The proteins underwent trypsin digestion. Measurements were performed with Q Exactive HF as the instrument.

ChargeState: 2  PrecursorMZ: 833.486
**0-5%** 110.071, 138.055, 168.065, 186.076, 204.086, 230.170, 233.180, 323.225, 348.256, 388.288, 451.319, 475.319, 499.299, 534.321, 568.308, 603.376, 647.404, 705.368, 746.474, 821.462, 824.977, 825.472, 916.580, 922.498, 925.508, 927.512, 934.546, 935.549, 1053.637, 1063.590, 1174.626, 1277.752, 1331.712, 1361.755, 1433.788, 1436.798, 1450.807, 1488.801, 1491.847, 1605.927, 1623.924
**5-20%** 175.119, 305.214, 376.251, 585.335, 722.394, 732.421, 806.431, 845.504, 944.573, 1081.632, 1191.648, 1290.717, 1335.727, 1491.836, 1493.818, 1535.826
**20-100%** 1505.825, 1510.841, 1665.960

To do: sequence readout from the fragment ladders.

Neutral precursor mass: 1664.957 Da, from m/z 833.486 at charge 2+.

y series (read from the C-terminus; start 19.018, water plus a proton):
y1 175.119: +156.101 = R
y? 585.335: +410.216 = an open gap
y? 722.394: +137.059 = H
y? 821.462: +99.068 = V
y? 934.546: +113.084 = L/I
y? 1063.590: +129.044 = E
y? 1191.648: +128.058 = Q
y? 1290.717: +99.069 = V
How far from the last y ion to MH+? 375.25 = A with the terminal +304.21

b series, read from the N-terminus, beginning at a proton (1.007):
b1 376.251: +375.244 = A with the terminal +304.21
b2 475.319: +99.068 = V
b3 603.376: +128.057 = Q
b4 732.421: +129.045 = E
b5 845.504: +113.083 = L/I
b6 944.573: +99.069 = V
b7 1081.632: +137.059 = H
b9 1277.752: +196.120 = possibly P + V
b11 1491.847: +214.095 = possibly D + V
From the last b ion to the whole peptide (MH+, less water): 156.11 = R

From these steps alone: (tmtpro)-AVQELVH[gap 196.120][gap 214.095]R. Any L could be I.

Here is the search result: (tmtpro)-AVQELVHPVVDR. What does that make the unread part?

PV weighs 196.121, for the gap of 196.120.
VD weighs 214.095, for the gap of 214.095.
Its calculated mass is 1664.953 Da, and the precursor gives 1664.957.

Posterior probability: 99%
Fragment ions:
175.119 y1
585.335 y5
722.394 y6
821.462 y7
934.546 y8
1063.590 y9
1191.648 y10
1290.717 y11
376.251 b1
475.319 b2
603.376 b3
732.421 b4
845.504 b5
944.573 b6
1081.632 b7
1277.752 b9
1491.847 b11
568.308 y5-NH3
705.368 y6-NH3
1174.626 y10-NH3
348.256 a1
916.580 a6
1053.637 a7
824.977 precursor-NH3++
1665.960 precursor
110.071 H immonium
305.214 whole tag
825.472 precursor-NH3++ isotope